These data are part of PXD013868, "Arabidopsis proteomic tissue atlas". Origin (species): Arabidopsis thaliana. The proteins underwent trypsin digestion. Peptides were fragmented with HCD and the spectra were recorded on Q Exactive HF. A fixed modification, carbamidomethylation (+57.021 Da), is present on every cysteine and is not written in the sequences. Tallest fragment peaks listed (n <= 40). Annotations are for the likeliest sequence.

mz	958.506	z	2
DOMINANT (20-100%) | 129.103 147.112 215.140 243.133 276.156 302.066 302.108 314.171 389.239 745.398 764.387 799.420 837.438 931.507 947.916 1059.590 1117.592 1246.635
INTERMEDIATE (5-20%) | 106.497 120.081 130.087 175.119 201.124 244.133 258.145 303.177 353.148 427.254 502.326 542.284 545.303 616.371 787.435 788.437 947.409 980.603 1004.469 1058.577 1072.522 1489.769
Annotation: y1 at 147.112; y2 at 276.156; y3 at 389.239; y4 at 502.326; y5 at 616.371; y6 at 745.398; y8 at 931.507; y9 at 1117.592; y10 at 1246.635; y12 at 1489.769; y14^2 at 837.438; b2 at 243.133; b3 at 314.171; b4 at 427.254; b5 at 542.284; b7 at 799.420; b9 at 1072.522; b13^2 at 764.387; y1-H2O at 129.103; y1-NH3 at 130.087; y2-H2O at 258.145; a2 at 215.140
Possible sequences: {"IEALDKEWSVENILEK": 0.99}
Explained intensity: 72% | Cleavages seen: 14 of 15 | Protein match: Protein TIC 214 (TIC214, P56785) | Position in protein: 452-467 | Precursor neutral mass: 1914.997 Da